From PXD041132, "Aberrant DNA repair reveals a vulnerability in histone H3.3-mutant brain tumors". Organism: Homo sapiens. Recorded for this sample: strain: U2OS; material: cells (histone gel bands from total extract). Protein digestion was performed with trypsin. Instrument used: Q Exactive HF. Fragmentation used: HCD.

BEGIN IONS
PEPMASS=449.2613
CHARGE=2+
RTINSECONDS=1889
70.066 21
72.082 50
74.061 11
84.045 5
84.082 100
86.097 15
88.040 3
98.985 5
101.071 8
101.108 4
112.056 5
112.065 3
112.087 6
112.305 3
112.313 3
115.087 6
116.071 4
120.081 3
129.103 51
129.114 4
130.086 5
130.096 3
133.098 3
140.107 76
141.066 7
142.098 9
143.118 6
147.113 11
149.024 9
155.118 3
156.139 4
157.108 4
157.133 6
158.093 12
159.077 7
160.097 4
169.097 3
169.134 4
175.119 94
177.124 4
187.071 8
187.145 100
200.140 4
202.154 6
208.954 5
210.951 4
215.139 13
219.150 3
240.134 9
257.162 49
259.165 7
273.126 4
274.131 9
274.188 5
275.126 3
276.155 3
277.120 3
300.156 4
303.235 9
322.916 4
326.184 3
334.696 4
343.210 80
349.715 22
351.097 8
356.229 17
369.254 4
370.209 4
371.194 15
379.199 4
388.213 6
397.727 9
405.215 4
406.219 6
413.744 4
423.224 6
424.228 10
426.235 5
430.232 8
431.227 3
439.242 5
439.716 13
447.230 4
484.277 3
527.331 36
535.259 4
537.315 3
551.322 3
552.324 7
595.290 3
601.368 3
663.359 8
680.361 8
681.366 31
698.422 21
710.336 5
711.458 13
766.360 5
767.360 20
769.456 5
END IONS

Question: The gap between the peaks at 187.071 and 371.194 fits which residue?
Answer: With a residue mass of 184.121, lysine (K) with propionylation matches the gap of 184.123.

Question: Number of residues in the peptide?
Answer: A total of 7 residues.

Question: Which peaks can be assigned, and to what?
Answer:
175.12	y1
343.21	y3
527.33	y4
711.46	y5
356.23	y5²⁺
413.74	y6²⁺
187.07	b2
371.19	b3
157.11	y1-H2O
158.09	y1-NH3
326.18	y3-NH3
159.08	a2
484.28	DK[+56.0262]K[+56.0262] internal
70.07	imm(P)
88.04	imm(D)
112.09	imm(R-NH3)
129.11	imm(R)

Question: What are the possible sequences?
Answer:
- ADK[+56.0262]K[+56.0262]PAR	0.90

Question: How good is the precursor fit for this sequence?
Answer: Error in ppm: +0.1 (calculated m/z 449.2613).

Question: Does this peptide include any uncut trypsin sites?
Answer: No, none.

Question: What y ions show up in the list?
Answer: y1, y3, y4, y5 and y6.